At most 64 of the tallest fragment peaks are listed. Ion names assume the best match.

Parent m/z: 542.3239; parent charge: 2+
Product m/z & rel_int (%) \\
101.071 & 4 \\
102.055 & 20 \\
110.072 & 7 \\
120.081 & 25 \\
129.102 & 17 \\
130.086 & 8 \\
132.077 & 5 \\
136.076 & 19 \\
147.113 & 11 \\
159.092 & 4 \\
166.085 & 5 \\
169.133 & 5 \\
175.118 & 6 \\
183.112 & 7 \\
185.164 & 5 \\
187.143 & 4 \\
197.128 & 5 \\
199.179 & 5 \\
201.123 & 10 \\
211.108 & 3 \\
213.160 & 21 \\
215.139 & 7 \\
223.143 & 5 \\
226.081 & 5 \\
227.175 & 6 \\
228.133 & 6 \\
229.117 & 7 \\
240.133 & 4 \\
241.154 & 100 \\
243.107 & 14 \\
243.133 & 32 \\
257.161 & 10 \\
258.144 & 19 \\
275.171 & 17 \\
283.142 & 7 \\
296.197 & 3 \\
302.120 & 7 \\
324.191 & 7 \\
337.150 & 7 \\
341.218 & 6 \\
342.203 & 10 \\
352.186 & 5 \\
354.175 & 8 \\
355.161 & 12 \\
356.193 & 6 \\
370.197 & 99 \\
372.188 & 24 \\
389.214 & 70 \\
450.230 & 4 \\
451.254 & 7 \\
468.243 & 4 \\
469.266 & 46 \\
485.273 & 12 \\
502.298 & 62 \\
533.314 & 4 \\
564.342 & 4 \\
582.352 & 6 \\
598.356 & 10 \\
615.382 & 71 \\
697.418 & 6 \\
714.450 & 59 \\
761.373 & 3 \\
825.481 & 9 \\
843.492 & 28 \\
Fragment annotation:
147.113  y1
275.171  y2
389.214  y3
502.298  y4
615.382  y5
714.450  y6
843.492  y7
241.154  b2
370.197  b3
469.266  b4
582.352  b5
129.102  y1-H2O
130.086  y1-NH3
257.161  y2-H2O
258.144  y2-NH3
372.188  y3-NH3
485.273  y4-NH3
598.356  y5-NH3
697.418  y6-NH3
825.481  y7-H2O
223.143  b2-H2O
352.186  b3-H2O
451.254  b4-H2O
564.342  b5-H2O
213.160  a2
342.203  a3
533.314  precursor-H2O++
199.179  int LL-CO
201.123  int EV-CO
211.108  int EV-H2O
215.139  int LE-CO
227.175  int LL
228.133  int LN
229.117  int EV
243.107  int NQ
243.133  int LE
341.218  int LLN
356.193  int LNQ
101.071  imm. Q
102.055  imm. E
Leading candidate: (fo)-VLEVLLNQK (prob. 0.90)
Elemental formula: C49H86N12O15; Matched intensity: 84%; Bond coverage: 7 of 8; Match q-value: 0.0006; Taxon: Mus musculus; Observed mass: 1082.633 Da

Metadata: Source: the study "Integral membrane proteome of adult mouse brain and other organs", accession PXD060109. The sample originates from Mus musculus. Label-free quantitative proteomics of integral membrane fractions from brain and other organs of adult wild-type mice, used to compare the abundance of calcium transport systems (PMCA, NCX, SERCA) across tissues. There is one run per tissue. The sample: genotype: wild type; material: kidney; extract: integral membrane fraction (carbonate-extracted); time: adult. Digest: trypsin.